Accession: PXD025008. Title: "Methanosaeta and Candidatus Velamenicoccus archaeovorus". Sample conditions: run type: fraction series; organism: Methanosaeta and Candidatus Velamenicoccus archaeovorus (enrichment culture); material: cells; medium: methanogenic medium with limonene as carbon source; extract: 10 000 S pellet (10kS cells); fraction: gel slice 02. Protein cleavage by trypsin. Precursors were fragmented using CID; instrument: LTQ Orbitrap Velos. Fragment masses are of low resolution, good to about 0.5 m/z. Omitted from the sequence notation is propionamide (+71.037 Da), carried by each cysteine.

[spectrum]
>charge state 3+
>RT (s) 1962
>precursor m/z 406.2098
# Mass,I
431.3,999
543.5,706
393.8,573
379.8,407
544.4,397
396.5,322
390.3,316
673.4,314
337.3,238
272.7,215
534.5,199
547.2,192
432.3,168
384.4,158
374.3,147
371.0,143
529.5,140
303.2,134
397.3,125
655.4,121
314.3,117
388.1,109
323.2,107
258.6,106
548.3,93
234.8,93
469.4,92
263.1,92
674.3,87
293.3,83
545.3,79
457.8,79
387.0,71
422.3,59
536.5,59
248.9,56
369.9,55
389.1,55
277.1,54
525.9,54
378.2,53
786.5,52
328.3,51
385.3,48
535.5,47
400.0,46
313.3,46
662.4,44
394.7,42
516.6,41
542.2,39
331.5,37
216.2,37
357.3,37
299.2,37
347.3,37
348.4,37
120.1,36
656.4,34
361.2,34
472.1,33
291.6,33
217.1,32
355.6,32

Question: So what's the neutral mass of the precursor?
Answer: Taking the proton mass 1.00728 off the m/z and then multiplying by 3 gives 1215.608 Da.

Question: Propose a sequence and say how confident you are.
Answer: MGHAFELGAGVK
Match probability: 0.99
Other contenders: -

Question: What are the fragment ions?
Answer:
120.1 → Imm-F
216.2 → y5++
272.7 → y6++ or b5++
303.2 → y3
337.3 → b6++ or y7++
374.3 → y4
393.8 → b7++
422.3 → b8++
431.3 → y5
432.3 → y5 13C
457.8 → b9++
534.5 → y11-H2O++
543.5 → y11++
655.4 → y7-H2O or b6-H2O
673.4 → b6 or y7
786.5 → b7

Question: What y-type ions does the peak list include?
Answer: y3, y4, y5 and y11.

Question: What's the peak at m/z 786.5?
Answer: m/z 786.5 = b7; the first 7 residues (MGHAFEL), charge 1+.

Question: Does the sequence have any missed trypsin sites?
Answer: No missed sites.